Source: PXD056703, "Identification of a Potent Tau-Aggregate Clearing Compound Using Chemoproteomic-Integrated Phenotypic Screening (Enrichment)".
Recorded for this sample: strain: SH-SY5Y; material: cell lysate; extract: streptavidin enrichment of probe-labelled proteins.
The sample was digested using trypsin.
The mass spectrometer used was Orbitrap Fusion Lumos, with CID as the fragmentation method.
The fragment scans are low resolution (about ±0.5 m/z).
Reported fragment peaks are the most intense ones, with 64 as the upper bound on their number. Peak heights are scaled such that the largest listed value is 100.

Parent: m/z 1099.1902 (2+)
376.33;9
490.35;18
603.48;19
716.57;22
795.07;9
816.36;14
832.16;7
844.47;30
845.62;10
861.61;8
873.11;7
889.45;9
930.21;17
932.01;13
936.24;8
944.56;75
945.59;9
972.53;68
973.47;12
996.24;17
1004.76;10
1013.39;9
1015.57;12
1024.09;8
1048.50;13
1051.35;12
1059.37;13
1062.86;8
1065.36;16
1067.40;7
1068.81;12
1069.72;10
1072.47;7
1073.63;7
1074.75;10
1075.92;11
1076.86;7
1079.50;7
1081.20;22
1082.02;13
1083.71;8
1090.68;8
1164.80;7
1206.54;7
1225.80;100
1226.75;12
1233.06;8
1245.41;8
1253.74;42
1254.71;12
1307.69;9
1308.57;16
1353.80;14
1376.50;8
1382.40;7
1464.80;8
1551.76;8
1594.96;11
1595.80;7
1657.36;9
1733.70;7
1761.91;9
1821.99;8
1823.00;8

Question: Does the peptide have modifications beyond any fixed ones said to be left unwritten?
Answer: Yes, this peptide carries a TMT 6/10/11-plex tag on the N-terminus and a TMT 6/10/11-plex tag on K16.

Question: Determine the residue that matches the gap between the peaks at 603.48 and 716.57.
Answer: The gap amounts to 113.09; the matching residue is leucine or isoleucine (L/I) at residue mass 113.08.

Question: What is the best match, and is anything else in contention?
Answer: [+229.1629]-LFLLQQPLAPSGLTLK[+229.1629]
How sure: 0.99

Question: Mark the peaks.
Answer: 376.33 is y1 | 944.56 is y7 | 1015.57 is y8 | 1225.80 is y10 | 1353.80 is y11 | 1594.96 is y13 | 490.35 is b2 | 603.48 is b3 | 716.57 is b4 | 844.47 is b5 | 972.53 is b6 | 1253.74 is b9 | 1821.99 is b15 | 1464.80 is y12-17 | 1164.80 is b8-18 | 845.62 is b5+i | 945.59 is y7+i | 973.47 is b6+i | 1226.75 is y10+i | 1254.71 is b9+i | 1595.80 is y13+i | 1823.00 is b15+i

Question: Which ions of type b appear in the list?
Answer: b2, b3, b4, b5, b6, b9 and b15.